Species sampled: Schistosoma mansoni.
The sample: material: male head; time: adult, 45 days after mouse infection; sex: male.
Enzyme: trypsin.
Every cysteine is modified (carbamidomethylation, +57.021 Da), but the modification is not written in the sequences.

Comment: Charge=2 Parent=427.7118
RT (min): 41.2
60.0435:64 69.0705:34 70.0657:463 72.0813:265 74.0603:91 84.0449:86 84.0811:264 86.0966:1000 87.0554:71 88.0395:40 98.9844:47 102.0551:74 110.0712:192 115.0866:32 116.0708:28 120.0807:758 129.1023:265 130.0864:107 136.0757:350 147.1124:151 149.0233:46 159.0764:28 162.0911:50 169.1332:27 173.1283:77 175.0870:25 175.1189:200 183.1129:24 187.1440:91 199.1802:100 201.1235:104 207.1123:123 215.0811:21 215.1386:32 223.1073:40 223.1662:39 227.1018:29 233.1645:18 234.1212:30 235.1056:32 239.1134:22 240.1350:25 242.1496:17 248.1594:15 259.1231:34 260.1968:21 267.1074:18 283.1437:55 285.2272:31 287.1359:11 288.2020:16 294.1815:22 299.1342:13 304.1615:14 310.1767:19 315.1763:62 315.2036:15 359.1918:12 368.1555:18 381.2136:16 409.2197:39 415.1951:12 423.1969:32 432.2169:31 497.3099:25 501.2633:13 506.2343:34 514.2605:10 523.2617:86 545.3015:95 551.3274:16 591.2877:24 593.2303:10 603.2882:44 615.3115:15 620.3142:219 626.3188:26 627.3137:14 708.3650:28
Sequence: FSPNSFR, 90%
Chemical formula: C39H55N11O11
Explained intensity: 32%
Bonds covered: 4 of 6
Organism: Schistosoma mansoni
Neutral mass: 853.409 Da
Order not fixed by the main ion series: F1-S2, S5-F6
Peaks accounted for:
60.0435,S immonium
70.0657,P immonium
87.0554,N immonium
120.0807,F immonium
175.1189,y1
207.1123,a2
235.1056,b2
299.1342,SPN internal
304.1615,a3
409.2197,y3
506.2343,y4-NH3
523.2617,y4
603.2882,y5-NH3
620.3142,y5